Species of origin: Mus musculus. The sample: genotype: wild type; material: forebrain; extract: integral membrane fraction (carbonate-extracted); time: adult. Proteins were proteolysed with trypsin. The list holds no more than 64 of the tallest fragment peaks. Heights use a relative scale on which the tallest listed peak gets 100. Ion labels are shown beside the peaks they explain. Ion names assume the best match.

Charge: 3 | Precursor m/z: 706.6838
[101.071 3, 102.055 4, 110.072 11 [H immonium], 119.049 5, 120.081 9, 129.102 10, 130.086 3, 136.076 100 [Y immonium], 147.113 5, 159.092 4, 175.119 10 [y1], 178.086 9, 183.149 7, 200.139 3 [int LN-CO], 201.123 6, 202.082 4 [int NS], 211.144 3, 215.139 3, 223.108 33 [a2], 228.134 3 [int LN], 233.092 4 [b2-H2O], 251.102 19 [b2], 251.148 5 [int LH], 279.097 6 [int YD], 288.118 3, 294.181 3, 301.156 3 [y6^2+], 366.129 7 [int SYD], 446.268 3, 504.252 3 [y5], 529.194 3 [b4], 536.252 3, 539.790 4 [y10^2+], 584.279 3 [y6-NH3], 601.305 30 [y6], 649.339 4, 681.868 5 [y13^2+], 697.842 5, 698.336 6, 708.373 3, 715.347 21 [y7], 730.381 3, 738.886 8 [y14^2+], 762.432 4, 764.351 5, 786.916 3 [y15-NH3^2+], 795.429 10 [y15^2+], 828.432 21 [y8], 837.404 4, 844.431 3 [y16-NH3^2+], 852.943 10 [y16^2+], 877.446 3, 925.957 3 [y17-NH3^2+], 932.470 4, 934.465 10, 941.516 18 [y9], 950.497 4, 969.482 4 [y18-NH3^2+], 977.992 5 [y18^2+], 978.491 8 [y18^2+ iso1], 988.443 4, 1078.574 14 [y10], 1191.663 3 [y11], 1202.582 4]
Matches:
  YSYDLNGNLHLLNPGNSAR 0.99
Protein: Teneurin-2 (Tenm2, Q9WTS5); Taxon: Mus musculus